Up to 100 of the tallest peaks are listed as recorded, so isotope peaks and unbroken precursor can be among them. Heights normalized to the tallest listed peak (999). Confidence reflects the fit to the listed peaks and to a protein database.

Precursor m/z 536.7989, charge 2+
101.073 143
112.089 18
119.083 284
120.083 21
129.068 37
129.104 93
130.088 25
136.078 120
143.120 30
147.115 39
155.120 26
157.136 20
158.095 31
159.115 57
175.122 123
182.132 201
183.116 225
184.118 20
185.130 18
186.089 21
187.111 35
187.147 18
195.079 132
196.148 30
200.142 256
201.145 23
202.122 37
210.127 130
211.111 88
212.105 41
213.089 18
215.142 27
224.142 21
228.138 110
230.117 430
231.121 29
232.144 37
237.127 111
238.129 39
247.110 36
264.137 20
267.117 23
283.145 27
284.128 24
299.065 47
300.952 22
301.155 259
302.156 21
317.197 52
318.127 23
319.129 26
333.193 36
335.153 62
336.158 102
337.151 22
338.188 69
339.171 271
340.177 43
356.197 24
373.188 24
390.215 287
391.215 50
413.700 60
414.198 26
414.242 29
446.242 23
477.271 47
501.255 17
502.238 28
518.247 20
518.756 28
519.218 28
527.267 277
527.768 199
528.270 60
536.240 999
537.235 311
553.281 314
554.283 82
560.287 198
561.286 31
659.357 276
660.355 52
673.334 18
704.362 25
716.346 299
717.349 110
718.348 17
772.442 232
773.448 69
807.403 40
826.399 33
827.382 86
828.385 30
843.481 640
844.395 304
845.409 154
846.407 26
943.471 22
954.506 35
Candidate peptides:
* TQALVNEAAR (99%)
Theoretical neutral mass: 1071.5673 Da
Precursor mass error: +14.9 ppm
Intensity explained: 29%
Protein: peptidylprolyl isomerase (BTBSAS_90081, A0A1D2KYS8)
Protein positions: 120-129
Species: Brochothrix thermosphacta
Observed mass: 1071.583 Da
Residues the ladder does not order: T1-Q2
Labelled peaks: 101.07 -> immonium Q, 112.09 -> immonium R-NH3, 158.10 -> y1-NH3, 175.12 -> y1, 202.12 -> a2, 212.11 -> b2-H2O, 213.09 -> b2-NH3, 230.12 -> b2, 231.12 -> b2 13C, 283.15 -> b3-H2O, 284.13 -> b3-NH3, 301.16 -> b3, 302.16 -> b3 13C, 317.20 -> y3, 414.24 -> b4, 446.24 -> y4, 477.27 -> y9-H2O^2, 560.29 -> y5, 561.29 -> y5 13C, 659.36 -> y6, 660.36 -> y6 13C, 772.44 -> y7, 773.45 -> y7 13C, 843.48 -> y8, 954.51 -> y9-NH3

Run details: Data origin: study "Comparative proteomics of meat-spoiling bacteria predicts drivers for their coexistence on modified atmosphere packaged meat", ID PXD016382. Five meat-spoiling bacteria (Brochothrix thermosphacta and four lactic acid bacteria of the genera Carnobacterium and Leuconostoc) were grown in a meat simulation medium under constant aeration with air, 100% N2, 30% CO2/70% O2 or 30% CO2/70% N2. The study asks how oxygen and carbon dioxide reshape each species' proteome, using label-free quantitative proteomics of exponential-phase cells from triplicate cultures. The sample: material: bacterial cells; medium: meat simulation medium; time: exponential growth phase. The peptides result from digestion with trypsin. The spectra come from Q Exactive HF-X, and fragmentation was by HCD.